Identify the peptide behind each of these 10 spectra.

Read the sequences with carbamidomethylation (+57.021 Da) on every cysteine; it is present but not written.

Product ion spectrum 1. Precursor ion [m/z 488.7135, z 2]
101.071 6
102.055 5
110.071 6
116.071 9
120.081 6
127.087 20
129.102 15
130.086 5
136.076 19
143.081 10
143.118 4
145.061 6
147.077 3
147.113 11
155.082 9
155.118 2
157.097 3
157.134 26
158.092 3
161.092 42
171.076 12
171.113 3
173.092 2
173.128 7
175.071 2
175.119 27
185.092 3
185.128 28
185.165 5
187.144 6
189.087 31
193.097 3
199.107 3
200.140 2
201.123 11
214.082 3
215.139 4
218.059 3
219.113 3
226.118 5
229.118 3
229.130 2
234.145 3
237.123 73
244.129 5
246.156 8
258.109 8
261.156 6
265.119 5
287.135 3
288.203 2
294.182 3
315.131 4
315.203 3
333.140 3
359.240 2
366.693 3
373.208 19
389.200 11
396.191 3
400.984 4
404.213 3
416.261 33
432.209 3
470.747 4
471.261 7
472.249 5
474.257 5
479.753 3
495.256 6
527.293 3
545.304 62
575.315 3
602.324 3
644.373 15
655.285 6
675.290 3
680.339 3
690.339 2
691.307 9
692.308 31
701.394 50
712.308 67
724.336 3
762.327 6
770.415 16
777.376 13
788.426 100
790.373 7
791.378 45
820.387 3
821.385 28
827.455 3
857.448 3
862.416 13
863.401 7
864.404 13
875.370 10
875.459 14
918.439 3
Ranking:
  TYGCSNFK: 99%
Theoretical neutral mass: 975.4120 Da
Observed mass: 975.412 Da
Order not shown by the fragments: S5-N6
Identified fragments:
y1 147.113
y2 294.182
y4 495.256
y5 655.285
y6 712.308
y7 875.370
b2 265.119
y1-18 129.102
y1-17 130.086
a2 237.123
F immonium 120.081
Y immonium 136.076

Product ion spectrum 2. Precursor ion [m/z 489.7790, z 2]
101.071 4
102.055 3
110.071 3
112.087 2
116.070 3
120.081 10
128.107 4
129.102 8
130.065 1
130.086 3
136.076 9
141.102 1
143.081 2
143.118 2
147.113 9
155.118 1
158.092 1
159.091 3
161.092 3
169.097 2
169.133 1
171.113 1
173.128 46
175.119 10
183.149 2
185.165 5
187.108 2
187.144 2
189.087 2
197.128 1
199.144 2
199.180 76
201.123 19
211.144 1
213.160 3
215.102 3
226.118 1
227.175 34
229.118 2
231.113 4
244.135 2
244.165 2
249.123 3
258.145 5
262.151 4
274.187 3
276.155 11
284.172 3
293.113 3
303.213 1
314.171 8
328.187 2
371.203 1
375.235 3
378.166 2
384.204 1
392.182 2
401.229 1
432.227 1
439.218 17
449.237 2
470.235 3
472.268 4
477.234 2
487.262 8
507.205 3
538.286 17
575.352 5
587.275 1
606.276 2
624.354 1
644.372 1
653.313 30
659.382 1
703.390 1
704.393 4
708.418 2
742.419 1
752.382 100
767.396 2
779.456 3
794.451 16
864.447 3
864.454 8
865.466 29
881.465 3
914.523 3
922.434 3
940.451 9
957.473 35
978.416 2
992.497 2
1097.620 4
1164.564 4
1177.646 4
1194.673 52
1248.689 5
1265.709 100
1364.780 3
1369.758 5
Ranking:
  LLVDVYEK: 99%
Theoretical neutral mass: 977.5433 Da
Observed mass: 977.543 Da
Order not shown by the fragments: none
Identified fragments:
y1 147.113
y2 276.155
y3 439.218
y4 538.286
y5 653.313
y6 752.382
y7 865.466
b2 227.175
y1-18 129.102
y1-17 130.086
y2-18 258.145
a2 199.180
internal VDV 314.171
internal LVD 328.187
internal DVY 378.166
internal VYE 392.182
internal VDVY 477.234
internal DVYE 507.205
E immonium 102.055
Y immonium 136.076

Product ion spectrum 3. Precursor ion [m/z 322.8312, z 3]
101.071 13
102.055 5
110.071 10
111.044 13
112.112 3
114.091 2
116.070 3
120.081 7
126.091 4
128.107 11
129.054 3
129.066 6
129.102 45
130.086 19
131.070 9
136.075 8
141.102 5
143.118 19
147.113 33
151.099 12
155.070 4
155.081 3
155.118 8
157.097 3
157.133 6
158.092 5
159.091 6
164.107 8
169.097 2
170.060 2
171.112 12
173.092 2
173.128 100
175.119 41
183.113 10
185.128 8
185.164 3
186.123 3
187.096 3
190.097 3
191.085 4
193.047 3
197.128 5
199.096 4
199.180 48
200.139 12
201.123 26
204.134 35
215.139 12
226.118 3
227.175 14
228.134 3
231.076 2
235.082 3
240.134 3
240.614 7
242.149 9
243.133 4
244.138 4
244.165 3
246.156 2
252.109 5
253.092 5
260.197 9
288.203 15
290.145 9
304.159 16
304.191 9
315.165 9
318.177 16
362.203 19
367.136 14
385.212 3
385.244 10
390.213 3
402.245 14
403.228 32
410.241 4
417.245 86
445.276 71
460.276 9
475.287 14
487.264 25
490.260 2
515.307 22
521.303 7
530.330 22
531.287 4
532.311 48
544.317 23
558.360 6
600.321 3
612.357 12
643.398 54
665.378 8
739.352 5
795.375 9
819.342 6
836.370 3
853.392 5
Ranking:
  LNHDPGWK: 85%
  LNHDPWGK: 5%
Theoretical neutral mass: 965.4719 Da
Observed mass: 965.472 Da
Order not shown by the fragments: H3-D4, G6-W7
Identified fragments for the leading candidate:
y1 147.113
y3 390.213
y4 487.264
y4(2+) 244.138
y6 739.352
y7 853.392
b2 228.134
b4(2+) 240.614
y1-18 129.102
y1-17 130.086
y3-17(2+) 187.096
y7-17 836.370
a2 200.139
H immonium 110.071
W immonium 159.091

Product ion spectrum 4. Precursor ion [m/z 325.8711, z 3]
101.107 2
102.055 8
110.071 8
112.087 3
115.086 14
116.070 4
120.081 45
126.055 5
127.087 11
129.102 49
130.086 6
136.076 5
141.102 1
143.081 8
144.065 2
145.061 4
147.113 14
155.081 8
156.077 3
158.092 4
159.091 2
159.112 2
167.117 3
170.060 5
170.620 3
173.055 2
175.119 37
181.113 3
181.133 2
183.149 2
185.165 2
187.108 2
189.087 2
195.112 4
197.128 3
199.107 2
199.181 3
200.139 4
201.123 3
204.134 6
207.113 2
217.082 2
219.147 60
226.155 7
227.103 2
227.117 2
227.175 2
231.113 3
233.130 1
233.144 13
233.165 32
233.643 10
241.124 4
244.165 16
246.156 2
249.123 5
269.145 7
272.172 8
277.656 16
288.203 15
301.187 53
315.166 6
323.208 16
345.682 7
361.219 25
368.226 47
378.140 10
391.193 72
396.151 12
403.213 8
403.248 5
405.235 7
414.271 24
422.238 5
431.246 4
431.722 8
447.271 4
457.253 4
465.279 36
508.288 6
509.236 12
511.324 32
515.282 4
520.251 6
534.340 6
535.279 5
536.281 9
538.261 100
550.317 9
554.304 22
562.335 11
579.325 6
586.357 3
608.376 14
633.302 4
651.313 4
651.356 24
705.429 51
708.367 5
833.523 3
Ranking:
  AAKPPPIGPK: 99%
Theoretical neutral mass: 974.5913 Da
Observed mass: 974.591 Da
Order not shown by the fragments: none
Identified fragments:
y1 147.113
y2 244.165
y3 301.187
y4 414.271
y5 511.324
y6 608.376
y7 705.429
y8 833.523
b2 143.081
b4 368.226
b5 465.279
b5(2+) 233.144
b6 562.335
y1-18 129.102
y1-17 130.086
y2-18 226.155
b3-18(2+) 127.087
b5-18 447.271
a2 115.086
a6 534.340
internal KPP 323.208
K immonium 101.107

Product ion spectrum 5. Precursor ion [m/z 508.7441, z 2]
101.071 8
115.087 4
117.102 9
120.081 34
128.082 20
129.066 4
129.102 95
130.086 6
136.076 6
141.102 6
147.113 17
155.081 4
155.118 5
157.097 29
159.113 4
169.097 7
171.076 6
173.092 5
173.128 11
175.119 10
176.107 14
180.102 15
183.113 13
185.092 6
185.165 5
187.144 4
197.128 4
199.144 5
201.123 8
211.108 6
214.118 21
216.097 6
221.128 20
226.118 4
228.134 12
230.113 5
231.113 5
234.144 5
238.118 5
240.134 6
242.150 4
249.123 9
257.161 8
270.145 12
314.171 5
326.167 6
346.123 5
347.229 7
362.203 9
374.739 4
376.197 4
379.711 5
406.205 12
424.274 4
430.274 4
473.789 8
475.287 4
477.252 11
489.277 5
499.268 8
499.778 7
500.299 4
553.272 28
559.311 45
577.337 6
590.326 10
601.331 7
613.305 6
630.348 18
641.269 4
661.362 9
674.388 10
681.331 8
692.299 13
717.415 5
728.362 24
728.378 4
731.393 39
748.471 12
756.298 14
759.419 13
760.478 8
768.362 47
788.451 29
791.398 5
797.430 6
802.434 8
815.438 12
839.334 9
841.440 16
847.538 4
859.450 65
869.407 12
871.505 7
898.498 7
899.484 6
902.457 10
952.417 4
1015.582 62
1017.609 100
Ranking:
  FTSQFSSGR: 90%
Theoretical neutral mass: 1015.4723 Da
Observed mass: 1015.474 Da
Order not shown by the fragments: S6-G8
Identified fragments:
y1 175.119
y4 406.205
y5 553.272
y6 681.331
y7 768.362
y8 869.407
b2 249.123
b2-18 231.113
a2 221.128
Q immonium 101.071
F immonium 120.081

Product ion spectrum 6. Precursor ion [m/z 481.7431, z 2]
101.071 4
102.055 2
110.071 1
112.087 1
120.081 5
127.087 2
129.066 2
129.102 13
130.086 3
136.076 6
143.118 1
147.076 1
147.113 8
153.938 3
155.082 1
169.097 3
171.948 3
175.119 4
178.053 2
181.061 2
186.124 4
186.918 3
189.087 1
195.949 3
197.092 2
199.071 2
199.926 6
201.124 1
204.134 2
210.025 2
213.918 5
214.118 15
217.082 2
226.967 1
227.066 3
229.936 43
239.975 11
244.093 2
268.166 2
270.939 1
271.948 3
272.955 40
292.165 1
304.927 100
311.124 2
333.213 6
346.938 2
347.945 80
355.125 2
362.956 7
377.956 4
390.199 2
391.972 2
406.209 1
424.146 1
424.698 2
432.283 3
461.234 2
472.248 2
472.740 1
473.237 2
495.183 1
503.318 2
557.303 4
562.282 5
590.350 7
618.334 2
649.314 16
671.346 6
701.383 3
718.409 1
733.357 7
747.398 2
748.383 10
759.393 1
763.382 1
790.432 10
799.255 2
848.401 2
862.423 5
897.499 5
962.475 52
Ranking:
  EDQSAVSVK: 90%
Theoretical neutral mass: 961.4716 Da
Observed mass: 961.472 Da
Order not shown by the fragments: E1-D2, S7-V8
Identified fragments:
y1 147.113
y3 333.213
y4 432.283
y5 503.318
y6 590.350
y7 718.409
y1-18 129.102
y1-17 130.086
y7-17 701.383
b2-18 227.066
b3-18 355.125
a1 102.055
a2 217.082
p-18(2+) 472.740
p 962.475
Q immonium 101.071

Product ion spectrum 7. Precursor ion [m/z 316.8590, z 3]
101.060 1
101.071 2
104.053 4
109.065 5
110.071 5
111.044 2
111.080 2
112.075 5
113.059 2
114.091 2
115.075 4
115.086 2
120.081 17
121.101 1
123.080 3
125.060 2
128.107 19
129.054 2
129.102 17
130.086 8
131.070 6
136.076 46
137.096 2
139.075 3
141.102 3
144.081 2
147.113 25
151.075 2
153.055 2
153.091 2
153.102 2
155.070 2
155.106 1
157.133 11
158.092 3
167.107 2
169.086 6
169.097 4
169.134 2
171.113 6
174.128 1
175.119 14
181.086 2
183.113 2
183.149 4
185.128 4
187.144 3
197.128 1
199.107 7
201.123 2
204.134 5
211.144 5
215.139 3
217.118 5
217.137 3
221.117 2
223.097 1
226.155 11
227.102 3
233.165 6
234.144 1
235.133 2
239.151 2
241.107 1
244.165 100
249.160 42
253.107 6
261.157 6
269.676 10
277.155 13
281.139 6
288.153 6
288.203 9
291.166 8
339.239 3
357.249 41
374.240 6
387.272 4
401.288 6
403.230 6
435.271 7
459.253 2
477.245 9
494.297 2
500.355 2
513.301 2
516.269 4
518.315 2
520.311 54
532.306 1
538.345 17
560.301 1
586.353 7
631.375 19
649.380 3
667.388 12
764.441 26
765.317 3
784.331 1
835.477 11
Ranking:
  IAPEHLLR: 99%
Theoretical neutral mass: 947.5553 Da
Observed mass: 947.555 Da
Order not shown by the fragments: none
Identified fragments:
y1 175.119
y2 288.203
y3 401.288
y4 538.345
y4(2+) 269.676
y5 667.388
y6 764.441
y7 835.477
b2 185.128
y1-17 158.092
y5-18 649.380
a2 157.133
H immonium 110.071

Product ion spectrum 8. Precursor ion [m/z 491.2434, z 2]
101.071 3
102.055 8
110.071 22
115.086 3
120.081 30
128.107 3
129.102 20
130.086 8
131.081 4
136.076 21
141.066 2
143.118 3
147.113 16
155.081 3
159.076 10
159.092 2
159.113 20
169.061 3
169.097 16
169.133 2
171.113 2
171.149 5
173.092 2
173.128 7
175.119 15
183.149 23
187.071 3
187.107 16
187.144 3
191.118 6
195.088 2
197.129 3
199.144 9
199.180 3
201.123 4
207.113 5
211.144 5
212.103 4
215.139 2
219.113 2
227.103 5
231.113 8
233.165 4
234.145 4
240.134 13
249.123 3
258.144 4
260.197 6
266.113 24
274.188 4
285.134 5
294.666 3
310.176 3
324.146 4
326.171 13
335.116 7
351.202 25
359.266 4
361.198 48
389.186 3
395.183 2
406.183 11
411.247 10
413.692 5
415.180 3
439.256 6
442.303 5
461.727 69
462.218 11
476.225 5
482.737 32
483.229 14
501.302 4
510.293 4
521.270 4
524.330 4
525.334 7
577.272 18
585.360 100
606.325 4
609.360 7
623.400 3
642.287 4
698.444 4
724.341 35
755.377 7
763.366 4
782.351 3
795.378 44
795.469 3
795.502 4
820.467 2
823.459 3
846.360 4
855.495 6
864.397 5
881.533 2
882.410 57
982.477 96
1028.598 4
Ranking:
  VSAFTDWR: 99%
Theoretical neutral mass: 980.4716 Da
Observed mass: 980.472 Da
Order not shown by the fragments: none
Identified fragments:
y1 175.119
y2 361.198
y3 476.225
y4 577.272
y5 724.341
y6 795.378
y7 882.410
b2 187.107
b3 258.144
y6-18(2+) 389.186
y7-18 864.397
b2-18 169.097
b3-18 240.134
a2 159.113
F immonium 120.081
W immonium 159.092

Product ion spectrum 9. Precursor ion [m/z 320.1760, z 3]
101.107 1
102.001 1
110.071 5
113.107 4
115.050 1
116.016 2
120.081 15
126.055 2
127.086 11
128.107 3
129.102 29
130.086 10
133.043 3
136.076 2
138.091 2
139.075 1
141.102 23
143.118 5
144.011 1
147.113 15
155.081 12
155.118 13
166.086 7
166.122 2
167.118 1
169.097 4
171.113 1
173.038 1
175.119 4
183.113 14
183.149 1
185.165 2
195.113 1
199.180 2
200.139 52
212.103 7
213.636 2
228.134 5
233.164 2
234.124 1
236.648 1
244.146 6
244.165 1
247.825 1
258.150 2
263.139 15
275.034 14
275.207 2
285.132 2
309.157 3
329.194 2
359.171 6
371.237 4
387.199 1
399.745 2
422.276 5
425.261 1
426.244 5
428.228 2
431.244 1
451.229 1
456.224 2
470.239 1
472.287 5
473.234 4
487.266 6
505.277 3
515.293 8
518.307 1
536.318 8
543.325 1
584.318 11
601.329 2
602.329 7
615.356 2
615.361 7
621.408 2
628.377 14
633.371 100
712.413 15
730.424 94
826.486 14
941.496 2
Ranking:
  CGLIDRPK: 90%
Theoretical neutral mass: 957.5066 Da
Observed mass: 957.506 Da
Order not shown by the fragments: D5-R6
Identified fragments:
y1 147.113
y2 244.165
y4 515.293
y4(2+) 258.150
y5 628.377
y6(2+) 371.237
y6(3+) 247.825
y7(2+) 399.745
y1-18 129.102
y1-17 130.086
a1 133.043
K immonium 101.107

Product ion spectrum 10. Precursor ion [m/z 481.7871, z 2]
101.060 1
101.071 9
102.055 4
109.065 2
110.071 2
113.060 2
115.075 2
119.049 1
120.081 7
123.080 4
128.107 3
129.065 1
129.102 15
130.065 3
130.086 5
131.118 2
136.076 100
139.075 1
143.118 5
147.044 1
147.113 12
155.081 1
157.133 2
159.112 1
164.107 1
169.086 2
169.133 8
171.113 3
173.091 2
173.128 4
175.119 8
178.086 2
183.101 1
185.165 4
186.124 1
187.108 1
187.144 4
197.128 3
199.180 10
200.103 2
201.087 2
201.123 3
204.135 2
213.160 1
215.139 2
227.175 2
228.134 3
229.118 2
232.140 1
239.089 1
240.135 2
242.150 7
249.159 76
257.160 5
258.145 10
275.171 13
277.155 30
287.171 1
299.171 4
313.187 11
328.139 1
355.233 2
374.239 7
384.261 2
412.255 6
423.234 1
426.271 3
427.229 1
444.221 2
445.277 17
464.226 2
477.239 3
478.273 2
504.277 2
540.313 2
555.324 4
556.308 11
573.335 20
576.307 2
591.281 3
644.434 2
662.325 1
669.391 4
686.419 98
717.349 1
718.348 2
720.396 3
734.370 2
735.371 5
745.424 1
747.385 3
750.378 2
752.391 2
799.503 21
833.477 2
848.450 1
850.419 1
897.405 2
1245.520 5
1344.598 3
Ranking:
  YLLQAVQK: 99%
Theoretical neutral mass: 961.5597 Da
Observed mass: 961.560 Da
Order not shown by the fragments: none
Identified fragments:
y1 147.113
y2 275.171
y3 374.239
y4 445.277
y5 573.335
y5(2+) 287.171
y6 686.419
y7 799.503
b2 277.155
y1-18 129.102
y1-17 130.086
y2-18 257.160
y2-17 258.145
y5-17 556.308
y6-17 669.391
a2 249.159
internal AV-28 143.118
internal AV 171.113
internal LL-28 199.180
internal QA 200.103
internal LL 227.175
internal VQ 228.134
internal LQ 242.150
internal QAV 299.171
internal LQA 313.187
internal LLQ 355.233
internal LQAV 412.255
internal LLQA 426.271
internal QAVQ 427.229
Q immonium 101.071
Y immonium 136.076

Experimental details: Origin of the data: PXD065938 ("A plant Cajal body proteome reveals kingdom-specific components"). This sample is of Nicotiana benthamiana origin. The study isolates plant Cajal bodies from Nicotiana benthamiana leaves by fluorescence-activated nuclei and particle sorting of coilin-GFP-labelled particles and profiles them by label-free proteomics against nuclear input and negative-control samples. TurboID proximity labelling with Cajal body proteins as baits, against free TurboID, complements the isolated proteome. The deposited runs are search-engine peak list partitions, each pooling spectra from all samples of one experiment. The digesting enzyme was trypsin. These are deconvoluted peaks, so an ion of higher charge, the precursor included, can appear at its 1+ m/z.